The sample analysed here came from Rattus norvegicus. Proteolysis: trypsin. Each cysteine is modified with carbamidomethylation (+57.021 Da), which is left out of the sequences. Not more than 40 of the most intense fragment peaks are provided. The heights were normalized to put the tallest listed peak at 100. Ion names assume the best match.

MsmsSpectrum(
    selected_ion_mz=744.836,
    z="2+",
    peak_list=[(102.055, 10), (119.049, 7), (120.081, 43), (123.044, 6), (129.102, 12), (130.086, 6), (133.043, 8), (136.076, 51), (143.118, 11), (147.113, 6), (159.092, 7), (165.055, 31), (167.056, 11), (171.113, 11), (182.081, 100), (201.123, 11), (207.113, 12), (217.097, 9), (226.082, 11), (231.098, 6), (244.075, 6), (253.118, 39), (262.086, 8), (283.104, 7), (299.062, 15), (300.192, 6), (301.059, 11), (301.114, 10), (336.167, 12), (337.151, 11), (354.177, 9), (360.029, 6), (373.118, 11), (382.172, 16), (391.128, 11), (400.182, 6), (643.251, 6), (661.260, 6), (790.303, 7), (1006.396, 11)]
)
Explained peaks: 182.081 y1 | 253.118 y2 | 301.114 b3 | 400.182 b4 | 661.260 b6 | 790.303 b7 | 226.082 b2-H2O | 283.104 b3-H2O | 382.172 b4-H2O | 643.251 b6-H2O | 1006.396 b9-H2O | 102.055 a1 | 143.118 internal VA-CO | 171.113 internal VA | 201.123 internal SL | 231.098 internal TE | 244.075 internal CT-H2O | 262.086 internal CT | 300.192 internal SLV | 373.118 internal CTE-H2O | 391.128 internal CTE | 120.081 Imm-F | 133.043 Imm-C(cam) | 136.076 Imm-Y
Call: ENGVCTEFSLVAY
Confidence: high
Other contenders: none
PTMs: only the fixed ones
Matched intensity: 71%
Bond coverage: 6 of 12
Termini: one end was not made by the enzyme
Residues whose order the peaks leave open: E1-G3, C5-T6, F8-V11